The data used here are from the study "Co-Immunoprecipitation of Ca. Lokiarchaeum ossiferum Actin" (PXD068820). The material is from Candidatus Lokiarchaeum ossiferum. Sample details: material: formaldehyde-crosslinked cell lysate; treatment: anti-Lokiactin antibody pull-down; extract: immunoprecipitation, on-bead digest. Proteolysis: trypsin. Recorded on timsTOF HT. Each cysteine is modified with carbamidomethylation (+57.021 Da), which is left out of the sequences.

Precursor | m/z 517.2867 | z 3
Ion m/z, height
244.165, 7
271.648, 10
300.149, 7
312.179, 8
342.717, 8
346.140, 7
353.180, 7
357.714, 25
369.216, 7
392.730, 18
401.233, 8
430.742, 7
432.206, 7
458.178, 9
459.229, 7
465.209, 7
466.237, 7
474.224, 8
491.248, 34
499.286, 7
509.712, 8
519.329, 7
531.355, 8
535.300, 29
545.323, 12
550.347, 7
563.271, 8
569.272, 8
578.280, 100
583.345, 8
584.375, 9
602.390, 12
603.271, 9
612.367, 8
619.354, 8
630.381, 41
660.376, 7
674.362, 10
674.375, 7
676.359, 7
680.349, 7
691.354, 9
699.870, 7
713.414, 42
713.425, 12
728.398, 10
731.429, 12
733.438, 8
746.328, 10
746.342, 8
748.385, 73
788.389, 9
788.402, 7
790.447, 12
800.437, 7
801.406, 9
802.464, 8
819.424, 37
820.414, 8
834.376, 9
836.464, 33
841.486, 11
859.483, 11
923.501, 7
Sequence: KLSTSITAGLSSADAK
Confidence: fairly confident
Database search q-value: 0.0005
Protein match: Potassium-transporting ATPase ATP-binding subunit (NEF87_001576, A0ABY6HPD0)
Protein positions: 25-40
Residues the ladder does not order: K1-I6, S12-K16
Annotated peaks:
392.730: b8-H2O 2+
474.224: y5-NH3
491.248: y5
499.286: b5-H2O
578.280: y6
602.390: a6
612.367: b6-H2O
630.381: b6
691.354: y7
713.414: b7-H2O
731.429: b7
748.385: y8
801.406: y9-H2O
802.464: b8
819.424: y9
841.486: b9-H2O
859.483: b9